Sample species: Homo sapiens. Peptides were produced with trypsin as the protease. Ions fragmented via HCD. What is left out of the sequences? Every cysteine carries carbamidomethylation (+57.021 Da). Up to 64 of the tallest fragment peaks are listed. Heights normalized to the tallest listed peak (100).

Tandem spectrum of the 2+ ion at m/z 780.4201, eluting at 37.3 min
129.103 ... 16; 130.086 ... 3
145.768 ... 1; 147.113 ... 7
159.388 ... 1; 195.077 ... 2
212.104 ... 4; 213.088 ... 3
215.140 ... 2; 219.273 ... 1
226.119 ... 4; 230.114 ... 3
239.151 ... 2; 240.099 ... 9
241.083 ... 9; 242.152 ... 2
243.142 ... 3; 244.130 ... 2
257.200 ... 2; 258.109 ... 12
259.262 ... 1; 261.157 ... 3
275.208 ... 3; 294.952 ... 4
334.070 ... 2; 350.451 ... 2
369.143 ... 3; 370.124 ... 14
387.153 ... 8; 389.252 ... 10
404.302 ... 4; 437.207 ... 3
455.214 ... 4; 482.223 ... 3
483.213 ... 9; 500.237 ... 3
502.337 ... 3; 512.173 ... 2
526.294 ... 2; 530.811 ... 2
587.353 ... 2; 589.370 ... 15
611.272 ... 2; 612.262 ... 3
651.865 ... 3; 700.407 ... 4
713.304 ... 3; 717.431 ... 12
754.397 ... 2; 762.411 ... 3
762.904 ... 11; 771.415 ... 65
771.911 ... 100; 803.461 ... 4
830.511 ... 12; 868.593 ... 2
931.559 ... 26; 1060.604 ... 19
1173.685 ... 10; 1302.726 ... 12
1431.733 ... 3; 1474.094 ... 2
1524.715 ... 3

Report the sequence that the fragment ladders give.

Precursor (2+) at m/z 780.4201: neutral mass 1558.826 Da.

y series, read from the C-terminus, starting from water plus a proton (19.018):
y1 147.113: +128.095 = K
y2 275.208: +128.095 = K
y3 389.252: +114.044 = N
y4 502.337: +113.085 = L/I
y5 589.370: +87.033 = S
y6 717.431: +128.061 = Q
y7 830.511: +113.080 = L/I
y8 931.559: +101.048 = T
y9 1060.604: +129.045 = E
y10 1173.685: +113.081 = L/I
y11 1302.726: +129.041 = E
Step from the last y ion to MH+: 257.11 = perhaps A + W, or E + Q (order unknown)

Start at 1.007 (a proton) and follow the b series from the N-terminus:
b2 258.109: +257.102 = perhaps A + W, or C(+57.02) + P, or E + Q (order unknown)
b3 387.153: +129.044 = E
b4 500.237: +113.084 = L/I

Sequence with mass gaps: (257.102 Da)ELETLQSLNKK. Mass does not tell L from I, so L stands for either.

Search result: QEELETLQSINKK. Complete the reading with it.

QE weighs 257.101, for the gap of 257.102.
Total: 1558.820 Da calculated, 1558.826 Da from the precursor.

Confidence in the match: confident
Identified fragments:
- y1-18, 129.103
- y1-17, 130.086
- y1, 147.113
- internal TL, 215.140
- a2, 230.114
- b2-18, 240.099
- b2-17, 241.083
- internal LQ, 242.152
- y2-18, 257.200
- b2, 258.109
- y2, 275.208
- b3-18, 369.143
- b3-17, 370.124
- b3, 387.153
- y3, 389.252
- b4-18, 482.223
- b4-17, 483.213
- b4, 500.237
- y4, 502.337
- y9^2+, 530.811
- y10^2+, 587.353
- y5, 589.370
- b5-18, 611.272
- y11^2+, 651.865
- y6-17, 700.407
- b6-17, 713.304
- y6, 717.431
- prec-18^2+, 771.415
- prec-17^2+, 771.911
- y7, 830.511
- y8, 931.559
- y9, 1060.604
- y10, 1173.685
- y11, 1302.726